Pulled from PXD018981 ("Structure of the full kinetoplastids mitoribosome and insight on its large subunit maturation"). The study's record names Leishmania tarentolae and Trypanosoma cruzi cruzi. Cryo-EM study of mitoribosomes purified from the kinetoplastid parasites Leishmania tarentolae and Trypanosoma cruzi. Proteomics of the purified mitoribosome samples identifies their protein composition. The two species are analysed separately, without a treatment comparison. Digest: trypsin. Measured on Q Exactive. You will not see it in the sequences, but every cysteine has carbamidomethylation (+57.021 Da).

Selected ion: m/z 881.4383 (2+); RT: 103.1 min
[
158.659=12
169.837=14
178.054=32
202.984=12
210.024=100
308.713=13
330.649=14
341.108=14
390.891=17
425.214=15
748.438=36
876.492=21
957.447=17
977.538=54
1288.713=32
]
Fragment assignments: 425.214: y3 +YSR, 748.438: y6 +PLI, 876.492: y7 +Q, 977.538: y8 +T, 1288.713: y11 +PTI, 341.108: b3-H2O
Call: ENDDPTITQPLIYSR (fairly high)
Mods: none; Formula: C76H120N20O28; Calculated monoisotopic mass: 1760.8581 Da; Bonds covered: 5 of 14; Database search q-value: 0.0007; Neutral mass: 1760.862 Da; Termini: one end was not made by the enzyme; Order not fixed by the main ion series: E1-D4, P5-I7, P10-I12, Y13-R15